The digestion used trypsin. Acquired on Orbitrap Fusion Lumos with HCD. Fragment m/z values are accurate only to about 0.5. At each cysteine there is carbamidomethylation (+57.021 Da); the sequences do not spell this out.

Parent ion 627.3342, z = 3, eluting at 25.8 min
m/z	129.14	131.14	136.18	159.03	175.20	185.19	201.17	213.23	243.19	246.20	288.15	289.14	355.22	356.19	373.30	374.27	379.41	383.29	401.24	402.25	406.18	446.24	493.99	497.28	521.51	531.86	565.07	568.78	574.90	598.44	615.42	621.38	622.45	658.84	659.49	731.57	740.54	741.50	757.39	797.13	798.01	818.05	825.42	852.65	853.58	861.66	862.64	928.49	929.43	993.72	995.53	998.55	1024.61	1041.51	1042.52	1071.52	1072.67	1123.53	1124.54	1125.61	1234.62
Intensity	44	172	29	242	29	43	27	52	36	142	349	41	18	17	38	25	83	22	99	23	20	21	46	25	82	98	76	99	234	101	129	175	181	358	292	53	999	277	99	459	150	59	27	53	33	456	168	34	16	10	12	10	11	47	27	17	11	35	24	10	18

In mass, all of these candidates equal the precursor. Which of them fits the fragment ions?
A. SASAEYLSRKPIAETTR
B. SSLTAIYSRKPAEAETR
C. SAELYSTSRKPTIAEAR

C

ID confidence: 99%
Ion assignments: 131.14 a2, 136.18 immonium Y, 159.03 b2, 175.20 y1, 201.17 b4^2, 246.20 y2, 288.15 b3, 373.30 a4, 379.41 y7^2, 383.29 b4-H2O, 401.24 b4, 402.25 b4 M+1, 446.24 y4, 493.99 y13^3, 521.51 y9^2, 531.86 y14^3, 565.07 y10^2, 574.90 y15^3, 598.44 y16^3, 615.42 y11^2, 621.38 parent-H2O^3, 658.84 y12^2, 731.57 y13-H2O^2, 740.54 y13^2, 757.39 y7, 797.13 y14^2, 818.05 b15^2, 852.65 y15-H2O^2, 861.66 y15^2, 995.53 b9, 1041.51 y9, 1042.52 y9 M+1, 1123.53 b10, 1124.54 b10 M+1